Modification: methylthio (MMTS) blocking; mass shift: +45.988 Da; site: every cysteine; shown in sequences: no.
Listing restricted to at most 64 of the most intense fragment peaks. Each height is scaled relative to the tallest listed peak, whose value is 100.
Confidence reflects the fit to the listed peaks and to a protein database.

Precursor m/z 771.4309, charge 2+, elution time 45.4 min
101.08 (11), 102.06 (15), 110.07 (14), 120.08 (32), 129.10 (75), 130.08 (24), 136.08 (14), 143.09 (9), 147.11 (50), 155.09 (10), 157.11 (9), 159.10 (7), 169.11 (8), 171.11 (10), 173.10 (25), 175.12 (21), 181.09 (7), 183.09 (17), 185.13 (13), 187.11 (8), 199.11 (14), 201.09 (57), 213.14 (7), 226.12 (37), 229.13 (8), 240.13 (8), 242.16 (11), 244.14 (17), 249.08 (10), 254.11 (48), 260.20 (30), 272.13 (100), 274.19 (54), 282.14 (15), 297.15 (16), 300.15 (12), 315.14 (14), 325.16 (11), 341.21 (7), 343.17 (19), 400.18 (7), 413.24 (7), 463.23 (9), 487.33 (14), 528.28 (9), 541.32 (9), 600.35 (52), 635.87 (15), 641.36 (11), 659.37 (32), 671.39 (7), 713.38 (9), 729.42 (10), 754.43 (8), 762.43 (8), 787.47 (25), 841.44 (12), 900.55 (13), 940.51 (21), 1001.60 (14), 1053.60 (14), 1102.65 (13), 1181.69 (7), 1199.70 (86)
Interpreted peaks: 272.13 -> b3, 1199.70 -> y11, 129.10 -> y1-18, 600.35 -> y11^2, 147.11 -> y1, 254.11 -> b3-18, 659.37 -> y6, 260.20 -> y2, 787.47 -> y7, 940.51 -> b10, 102.06 -> a1, 635.87 -> y12^2, 1001.60 -> y9, 487.33 -> y4, 900.55 -> y8, 1102.65 -> y10, 641.36 -> y6-18, 762.43 -> parent-18^2, 1181.69 -> y11-18, 413.24 -> internal-PTTL, 400.18 -> internal-GDQV, 671.39 -> y13^2
Proposed peptides:
#1 EAAAPTTLKGDQVLK	firm, 99%
Monoisotopic mass: 1540.8461 Da
Precursor mass error: +0.8 ppm
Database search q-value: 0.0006
Observed mass: 1540.847 Da
Residues the ladder does not order: E1-A2, Q12-V13

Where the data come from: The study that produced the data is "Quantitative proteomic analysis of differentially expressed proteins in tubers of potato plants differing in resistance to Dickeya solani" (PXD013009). This sample is of Solanum tuberosum origin. Recorded for this sample: material: tuber tissue. Peptides were produced with trypsin as the protease. Acquisition instrument: Q Exactive.